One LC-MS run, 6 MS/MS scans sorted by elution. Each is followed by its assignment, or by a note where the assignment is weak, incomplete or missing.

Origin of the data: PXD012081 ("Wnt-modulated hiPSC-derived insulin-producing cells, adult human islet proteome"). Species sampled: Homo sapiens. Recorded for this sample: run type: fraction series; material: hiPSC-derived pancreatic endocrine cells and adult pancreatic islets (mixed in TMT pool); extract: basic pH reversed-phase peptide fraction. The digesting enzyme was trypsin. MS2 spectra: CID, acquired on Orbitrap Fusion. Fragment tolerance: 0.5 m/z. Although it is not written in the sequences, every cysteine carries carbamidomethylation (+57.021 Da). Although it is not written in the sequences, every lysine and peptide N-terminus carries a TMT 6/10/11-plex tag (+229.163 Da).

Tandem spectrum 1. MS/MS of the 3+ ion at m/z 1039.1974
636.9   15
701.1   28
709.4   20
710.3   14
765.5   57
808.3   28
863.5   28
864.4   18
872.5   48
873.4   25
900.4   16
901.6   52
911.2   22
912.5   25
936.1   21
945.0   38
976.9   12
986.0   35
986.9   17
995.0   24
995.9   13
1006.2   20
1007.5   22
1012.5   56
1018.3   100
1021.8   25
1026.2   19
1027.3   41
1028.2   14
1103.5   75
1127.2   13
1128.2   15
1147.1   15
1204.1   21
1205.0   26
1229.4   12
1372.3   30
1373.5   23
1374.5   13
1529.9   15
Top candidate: KIAELEEEQSQGSTTN(deam)SDWM(ox)K (0.50) / KIAELEEEQSQGSTTN(deam)SDW(ox)MK (0.10) / KIAELEEEQ(deam)SQGSTTNSDWM(ox)K (0.05)
Positional isomers that this scan does not fully resolve.
Explained peaks under the best match:
b8++ 701.1
y3 709.4
b10++ 808.3
b11-H2O++ 863.5
b11++ 872.5
b4 900.4
y5 911.2
b14-H2O++ 986.0
b14++ 995.0
y6 1026.2
b16++ 1103.5
y7 1127.2
b18++ 1204.1
y10 1372.3
y10 isotope 1373.5

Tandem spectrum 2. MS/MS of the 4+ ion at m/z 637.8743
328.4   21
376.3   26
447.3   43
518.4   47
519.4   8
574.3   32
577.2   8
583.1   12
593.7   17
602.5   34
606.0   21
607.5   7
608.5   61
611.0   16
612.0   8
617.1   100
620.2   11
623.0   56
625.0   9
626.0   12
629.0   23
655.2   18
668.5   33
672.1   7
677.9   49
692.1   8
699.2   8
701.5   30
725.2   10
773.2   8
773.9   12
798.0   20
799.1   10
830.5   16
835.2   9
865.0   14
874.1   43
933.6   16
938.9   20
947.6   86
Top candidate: VQLEVGR(me2)PQAPLNSFHAAK (0.80)
Explained peaks:
y4++ 328.4
y1 376.3
y2 447.3
y3 518.4
y3 isotope 519.4
y9++ 607.5
y4 655.2
b10++ 668.5
b16+++ 677.9
b4 699.2
b17+++ 701.5
b12++ 773.9
b13++ 830.5
b14-H2O++ 865.0
b14++ 874.1
b15++ 947.6

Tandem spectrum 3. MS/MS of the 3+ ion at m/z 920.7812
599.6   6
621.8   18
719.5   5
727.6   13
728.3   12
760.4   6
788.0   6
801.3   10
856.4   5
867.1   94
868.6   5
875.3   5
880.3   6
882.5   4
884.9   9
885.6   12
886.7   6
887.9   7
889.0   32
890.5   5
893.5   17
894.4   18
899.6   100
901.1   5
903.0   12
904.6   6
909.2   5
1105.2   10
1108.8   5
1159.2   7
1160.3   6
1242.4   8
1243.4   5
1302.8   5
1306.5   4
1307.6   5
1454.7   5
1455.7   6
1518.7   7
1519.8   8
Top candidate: NVAQYNAN(deam)HPDFPM(ox)QIEQLER (0.20) / N(deam)VAQYNANHPDFPM(ox)QIEQLER (0.15) / NVAQYN(deam)ANHPDFPM(ox)QIEQLER (0.10)
Positional isomers that this scan does not fully resolve.
Explained peaks under the best match:
b9++ 621.8
b11++ 727.6
b12++ 801.3
y14++ 885.6
b8 1105.2
b9 1242.4
b9 isotope 1243.4
y10 1306.5
y12 1518.7
y12 isotope 1519.8

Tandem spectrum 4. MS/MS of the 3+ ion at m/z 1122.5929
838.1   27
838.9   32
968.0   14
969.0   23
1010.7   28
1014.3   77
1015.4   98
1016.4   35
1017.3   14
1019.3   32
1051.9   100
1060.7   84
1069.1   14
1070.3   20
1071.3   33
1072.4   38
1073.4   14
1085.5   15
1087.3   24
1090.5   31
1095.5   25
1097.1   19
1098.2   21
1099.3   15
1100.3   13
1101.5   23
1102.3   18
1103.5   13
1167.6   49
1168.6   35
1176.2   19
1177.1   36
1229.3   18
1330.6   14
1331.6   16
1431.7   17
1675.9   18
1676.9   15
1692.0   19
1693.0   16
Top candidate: no peptide assigned

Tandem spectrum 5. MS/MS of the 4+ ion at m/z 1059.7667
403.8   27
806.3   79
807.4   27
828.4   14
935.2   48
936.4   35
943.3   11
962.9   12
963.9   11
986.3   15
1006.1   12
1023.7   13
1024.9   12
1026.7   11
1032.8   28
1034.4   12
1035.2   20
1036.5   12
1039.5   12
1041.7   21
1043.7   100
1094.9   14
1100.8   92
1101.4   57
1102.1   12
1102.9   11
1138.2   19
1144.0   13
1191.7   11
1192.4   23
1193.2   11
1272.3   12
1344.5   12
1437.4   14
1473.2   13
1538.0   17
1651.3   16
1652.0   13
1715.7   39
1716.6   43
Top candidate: TKDSDIYCTLNDSN(deam)PSLCNSEAENIEPSVM(ox)K (0.25) / TKDSDIYCTLNDSNPSLCN(deam)SEAENIEPSVM(ox)K (0.25) / TKDSDIYCTLNDSNPSLCNSEAENIEPSVM(ox)K at M+1 (0.15) / TKDSDIYCTLN(deam)DSNPSLCNSEAENIEPSVM(ox)K (0.10)
Explained peaks under the best match:
y5++ 403.8
y5 806.3
y5 isotope 807.4
b10++ 828.4
y6 935.2
b12++ 943.3
b14++ 1043.7
b17++ 1192.4
b21++ 1437.4
b22++ 1473.2
b23++ 1538.0
b25++ 1651.3
b26++ 1715.7

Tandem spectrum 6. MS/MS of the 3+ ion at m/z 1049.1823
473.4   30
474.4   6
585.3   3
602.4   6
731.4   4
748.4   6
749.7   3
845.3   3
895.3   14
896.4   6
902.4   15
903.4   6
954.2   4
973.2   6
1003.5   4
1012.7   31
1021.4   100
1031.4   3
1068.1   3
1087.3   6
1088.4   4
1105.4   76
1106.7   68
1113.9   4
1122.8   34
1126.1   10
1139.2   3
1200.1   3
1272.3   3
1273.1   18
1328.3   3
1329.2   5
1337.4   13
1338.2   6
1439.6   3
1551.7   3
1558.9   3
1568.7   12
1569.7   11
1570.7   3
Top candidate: LLEYM(ox)PLPPEEAEN(deam)GENAGNEEPK (0.65) / LLEYM(ox)PLPPEEAENGEN(deam)AGNEEPK (0.15)
Positional isomers that this scan does not fully resolve.
Explained peaks under the best match:
y2 473.4
y2 isotope 474.4
y3 602.4
y4 731.4
b4 748.4
y5 845.3
b5 895.3
b5 isotope 896.4
y6 902.4
y6 isotope 903.4
y17++ 1021.4
b7 1105.4
b18++ 1122.8
y19++ 1126.1
b22++ 1337.4